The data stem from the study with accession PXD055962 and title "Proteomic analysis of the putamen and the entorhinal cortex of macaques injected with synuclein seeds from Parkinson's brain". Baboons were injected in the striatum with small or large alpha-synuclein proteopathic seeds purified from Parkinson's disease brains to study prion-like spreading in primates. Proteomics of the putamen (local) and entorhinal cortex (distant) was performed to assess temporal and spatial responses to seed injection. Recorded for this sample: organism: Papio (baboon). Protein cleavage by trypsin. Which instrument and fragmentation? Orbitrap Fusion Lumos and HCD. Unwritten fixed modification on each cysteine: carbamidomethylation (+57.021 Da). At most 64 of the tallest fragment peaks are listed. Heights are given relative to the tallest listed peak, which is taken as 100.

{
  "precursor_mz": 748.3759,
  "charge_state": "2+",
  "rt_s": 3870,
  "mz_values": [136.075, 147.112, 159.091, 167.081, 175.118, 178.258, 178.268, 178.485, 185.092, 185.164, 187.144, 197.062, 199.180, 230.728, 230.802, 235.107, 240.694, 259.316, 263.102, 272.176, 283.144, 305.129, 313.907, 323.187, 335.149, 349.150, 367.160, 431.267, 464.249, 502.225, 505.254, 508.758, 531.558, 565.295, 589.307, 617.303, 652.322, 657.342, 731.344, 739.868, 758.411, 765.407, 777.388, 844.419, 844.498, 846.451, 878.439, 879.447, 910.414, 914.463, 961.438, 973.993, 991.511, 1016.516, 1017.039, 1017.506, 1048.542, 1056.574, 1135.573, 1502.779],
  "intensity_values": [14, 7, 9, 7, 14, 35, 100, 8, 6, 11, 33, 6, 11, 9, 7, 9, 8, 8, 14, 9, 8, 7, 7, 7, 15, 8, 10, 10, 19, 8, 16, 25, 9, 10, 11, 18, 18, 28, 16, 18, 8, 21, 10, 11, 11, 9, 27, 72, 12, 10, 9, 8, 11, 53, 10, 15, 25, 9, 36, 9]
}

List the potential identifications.
[Gln->pyro-Glu]-QAPSLHNLFAVCR - 99%

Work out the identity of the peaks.
ion	m/z
y1+	175.118
b3-NH3+	263.102
y2+	335.149
b4-H2O+	349.150
b4+	367.160
int LFAV	431.267
y4+	505.254
y8++	508.758
y9++	565.295
a6+	589.307
b6+	617.303
y5+	652.322
y11++	657.342
b7+	731.344
precursor-NH3++	739.868
y6+	765.407
y7+	879.447
y8+	1016.516

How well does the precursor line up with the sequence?
Calculated m/z 748.3774 implies an error of -2.0 ppm.

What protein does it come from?
Auxilin (DNAJC6, A0A2I3LYB6, Papio anubis), residues 191 to 203.

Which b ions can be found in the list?
b4, b6 and b7.

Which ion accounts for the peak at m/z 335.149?
m/z 335.149 is labelled y2+, which refers to the last 2 residues (CR), charge 1+.